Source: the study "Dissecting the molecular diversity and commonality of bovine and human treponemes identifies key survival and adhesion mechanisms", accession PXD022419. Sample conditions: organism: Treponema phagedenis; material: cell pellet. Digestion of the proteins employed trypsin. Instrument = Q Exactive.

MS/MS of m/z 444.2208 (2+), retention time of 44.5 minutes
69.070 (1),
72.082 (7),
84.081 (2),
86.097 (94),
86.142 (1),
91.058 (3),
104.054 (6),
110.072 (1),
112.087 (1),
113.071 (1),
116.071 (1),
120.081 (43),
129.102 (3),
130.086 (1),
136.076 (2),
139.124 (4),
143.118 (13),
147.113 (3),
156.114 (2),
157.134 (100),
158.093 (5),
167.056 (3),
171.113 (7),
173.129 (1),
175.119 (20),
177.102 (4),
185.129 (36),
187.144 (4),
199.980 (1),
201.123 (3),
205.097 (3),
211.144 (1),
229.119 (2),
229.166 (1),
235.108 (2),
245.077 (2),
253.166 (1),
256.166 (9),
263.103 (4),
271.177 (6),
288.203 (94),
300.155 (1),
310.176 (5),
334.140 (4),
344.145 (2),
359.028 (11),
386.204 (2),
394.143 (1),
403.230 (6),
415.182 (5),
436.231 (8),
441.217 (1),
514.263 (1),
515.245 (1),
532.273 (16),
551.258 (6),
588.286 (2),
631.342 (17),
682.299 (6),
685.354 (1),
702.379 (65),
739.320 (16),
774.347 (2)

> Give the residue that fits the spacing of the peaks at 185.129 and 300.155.
The gap comes to 115.026. The residue that fits is aspartate (D), residue mass 115.027.

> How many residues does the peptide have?
Length: 7 residues.

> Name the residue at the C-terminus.
It is lysine (K).

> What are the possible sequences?
LADFMYK
Confidence: 99%

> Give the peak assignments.
84.08: imm K-NH3 | 86.10: imm L/I | 104.05: imm M | 120.08: imm F | 129.10: y1-H2O | 130.09: y1-NH3 | 136.08: imm Y | 147.11: y1 | 157.13: a2 | 185.13: b2 | 235.11: int(DF-CO) | 263.10: int(DF) | 300.16: b3 | 310.18: y2 | 334.14: int(ADF) | 394.14: int(DFM) | 441.22: y3 | 588.29: y4 | 774.35: y6

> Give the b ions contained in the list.
b2 and b3.

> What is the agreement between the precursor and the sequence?
Referenced to the computed m/z of 444.2202, the error is +1.3 ppm.